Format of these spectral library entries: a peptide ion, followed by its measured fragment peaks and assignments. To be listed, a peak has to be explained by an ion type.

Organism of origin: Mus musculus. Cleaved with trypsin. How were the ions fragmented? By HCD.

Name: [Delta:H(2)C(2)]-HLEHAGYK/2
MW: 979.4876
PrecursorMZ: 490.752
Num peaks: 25
84.045 64 imm E-H2O
84.081 645 imm K-NH3
86.097 354 imm L/I
102.056 120 imm E
110.072 648 imm H
129.102 999 y1-H2O
130.087 355 y1-NH3
136.076 315 imm Y
136.087 376 a1
147.113 655 y1
164.082 406 b1
249.171 91 a2
272.138 108 b4++
277.167 172 b2
307.655 107 b5++
310.177 86 y2
336.165 237 b6++
367.194 68 y3
406.209 145 b3
438.234 167 y4
481.751 70 p-H2O++
543.271 108 b4
614.309 86 b5
671.321 120 b6
817.417 88 y7
Match confidence: 85%